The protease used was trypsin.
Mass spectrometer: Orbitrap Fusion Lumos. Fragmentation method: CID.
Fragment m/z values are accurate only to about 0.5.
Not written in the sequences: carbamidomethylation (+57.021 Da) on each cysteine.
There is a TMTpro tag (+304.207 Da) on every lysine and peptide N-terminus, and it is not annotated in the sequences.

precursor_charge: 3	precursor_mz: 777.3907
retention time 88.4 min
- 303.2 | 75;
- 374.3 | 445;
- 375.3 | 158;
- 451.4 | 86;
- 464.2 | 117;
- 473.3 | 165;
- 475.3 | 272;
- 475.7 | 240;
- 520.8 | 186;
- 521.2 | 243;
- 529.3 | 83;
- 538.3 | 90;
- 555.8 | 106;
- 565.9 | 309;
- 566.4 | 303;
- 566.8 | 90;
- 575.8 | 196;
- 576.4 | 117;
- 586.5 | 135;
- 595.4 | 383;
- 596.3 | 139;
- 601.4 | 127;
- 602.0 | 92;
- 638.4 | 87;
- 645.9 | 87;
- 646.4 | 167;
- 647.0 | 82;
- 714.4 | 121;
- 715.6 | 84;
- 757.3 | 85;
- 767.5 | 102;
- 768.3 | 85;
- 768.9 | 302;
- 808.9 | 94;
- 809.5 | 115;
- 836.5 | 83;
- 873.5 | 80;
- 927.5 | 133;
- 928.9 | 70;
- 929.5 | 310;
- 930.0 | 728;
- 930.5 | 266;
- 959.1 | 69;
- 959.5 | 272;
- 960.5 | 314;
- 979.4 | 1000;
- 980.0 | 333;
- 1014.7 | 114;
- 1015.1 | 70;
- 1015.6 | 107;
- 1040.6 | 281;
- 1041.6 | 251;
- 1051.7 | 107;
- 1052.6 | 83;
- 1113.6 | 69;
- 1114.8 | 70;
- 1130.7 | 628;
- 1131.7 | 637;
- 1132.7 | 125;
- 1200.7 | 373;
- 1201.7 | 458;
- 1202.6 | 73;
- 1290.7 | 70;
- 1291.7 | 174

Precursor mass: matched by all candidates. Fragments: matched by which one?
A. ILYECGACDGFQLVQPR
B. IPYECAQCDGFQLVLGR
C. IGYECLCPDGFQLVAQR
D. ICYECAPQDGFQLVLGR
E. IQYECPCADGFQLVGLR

(C)
Ion matches (b and y): 3 for A, 1 for B, 16 for C, 2 for D and 1 for E.

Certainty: very strong, 99%
Marked peaks:
303.2,y2+ +QR
374.3,y3+ +A
473.3,y4+ +V
586.5,y5+ +L
714.4,y6+ +Q
1130.7,y10+
565.9,y10++
1290.7,y11+ +C
645.9,y11++
928.9,y15++
475.3,b2+ +IG
638.4,b3+ +Y
767.5,b4+ +E
927.5,b5+ +C
1040.6,b6+ +L
1200.7,b7+ +C
808.9,b11++
929.5,b13++ +QL
979.4,b14++ +V
1014.7,b15++ +A
1113.6,y10-NH3+
375.3,y3+ 13C